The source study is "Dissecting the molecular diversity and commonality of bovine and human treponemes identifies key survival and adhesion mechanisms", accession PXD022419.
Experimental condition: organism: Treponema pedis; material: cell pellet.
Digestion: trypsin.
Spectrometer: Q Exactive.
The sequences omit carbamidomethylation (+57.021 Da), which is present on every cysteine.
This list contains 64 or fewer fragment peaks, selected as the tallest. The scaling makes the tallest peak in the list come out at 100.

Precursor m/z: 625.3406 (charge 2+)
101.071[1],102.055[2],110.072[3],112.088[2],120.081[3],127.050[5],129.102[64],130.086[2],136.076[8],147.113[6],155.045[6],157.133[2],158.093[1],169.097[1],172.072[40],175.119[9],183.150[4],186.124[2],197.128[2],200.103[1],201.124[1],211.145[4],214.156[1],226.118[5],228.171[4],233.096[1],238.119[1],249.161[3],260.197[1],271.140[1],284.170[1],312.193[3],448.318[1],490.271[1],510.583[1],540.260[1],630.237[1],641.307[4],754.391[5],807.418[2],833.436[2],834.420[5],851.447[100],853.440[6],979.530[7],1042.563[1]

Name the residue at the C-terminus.
That is arginine (R).

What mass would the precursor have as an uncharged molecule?
The m/z less the proton mass (1.00728), all multiplied by 2, is 1248.667 Da.

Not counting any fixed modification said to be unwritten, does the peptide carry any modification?
Nope.

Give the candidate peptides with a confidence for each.
GNVKPLTMSFR
Estimated probability: 0.99
Lower-ranked matches: none

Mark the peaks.
- 112.088: imm(R-NH3)
- 120.081: imm(F)
- 155.045: b2-NH3
- 158.093: y1-NH3
- 172.072: b2
- 175.119: y1
- 183.150: PL-CO internal
- 211.145: PL internal
- 228.171: VK internal
- 233.096: TM internal
- 271.140: b3
- 312.193: PLT internal
- 490.271: y8^2
- 540.260: y4
- 641.307: y5
- 754.391: y6
- 833.436: y7-H2O
- 834.420: y7-NH3
- 851.447: y7
- 979.530: y8

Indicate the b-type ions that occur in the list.
b2 and b3.